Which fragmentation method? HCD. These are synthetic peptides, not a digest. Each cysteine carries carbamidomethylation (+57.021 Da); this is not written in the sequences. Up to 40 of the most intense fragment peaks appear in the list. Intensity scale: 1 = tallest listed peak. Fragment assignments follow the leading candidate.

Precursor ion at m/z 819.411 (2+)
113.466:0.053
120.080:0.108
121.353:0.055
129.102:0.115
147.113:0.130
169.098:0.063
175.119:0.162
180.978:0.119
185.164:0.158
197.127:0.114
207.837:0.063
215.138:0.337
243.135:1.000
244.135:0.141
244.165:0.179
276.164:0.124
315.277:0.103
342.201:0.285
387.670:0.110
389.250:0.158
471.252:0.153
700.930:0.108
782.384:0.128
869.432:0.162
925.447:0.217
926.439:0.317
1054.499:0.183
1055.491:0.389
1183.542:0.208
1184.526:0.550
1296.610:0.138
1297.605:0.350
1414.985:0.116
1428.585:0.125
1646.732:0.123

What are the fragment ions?
immonium F at 120.080, y1 at 175.119, a2 at 215.138, b2 at 243.135, y2 at 276.164, b3 at 342.201, y3 at 389.250, y8 at 925.447, y9 at 1054.499, y10 at 1183.542, y11 at 1296.610

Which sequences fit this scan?
IEVLEEGSFMNLTR (prob. 99%)

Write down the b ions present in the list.
b2 and b3.

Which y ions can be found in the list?
y1, y2, y3, y8, y9, y10 and y11.